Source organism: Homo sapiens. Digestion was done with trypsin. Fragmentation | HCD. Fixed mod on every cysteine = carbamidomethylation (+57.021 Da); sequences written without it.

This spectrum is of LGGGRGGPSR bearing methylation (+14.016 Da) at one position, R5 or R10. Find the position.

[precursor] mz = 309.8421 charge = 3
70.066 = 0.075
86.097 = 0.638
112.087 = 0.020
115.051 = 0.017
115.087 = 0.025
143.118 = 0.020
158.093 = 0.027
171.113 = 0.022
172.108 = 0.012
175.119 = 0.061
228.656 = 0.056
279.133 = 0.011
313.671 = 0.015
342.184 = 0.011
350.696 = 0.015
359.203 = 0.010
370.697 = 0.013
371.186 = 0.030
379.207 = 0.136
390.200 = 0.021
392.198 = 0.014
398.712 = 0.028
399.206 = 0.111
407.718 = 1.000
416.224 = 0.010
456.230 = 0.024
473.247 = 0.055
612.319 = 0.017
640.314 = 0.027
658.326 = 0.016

Assigned site R5: LGGGR(+14.02)GGPSR. For y1 at 175.119, y4 at 416.224 and y5 at 473.247, R5 gives a match and placement on R10 gives none.

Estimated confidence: almost certain, 99%
Assignments:
175.119: y1
359.203: y3
416.224: y4
473.247: y5
350.696: y7++
379.207: y8++
407.718: y9++
171.113: b2
158.093: y1-NH3
313.671: y6-NH3++
370.697: y8-NH3++
398.712: y9-H2O++
143.118: a2
115.051: int. GG
70.066: imm. P
86.097: imm. L/I
112.087: imm. R-NH3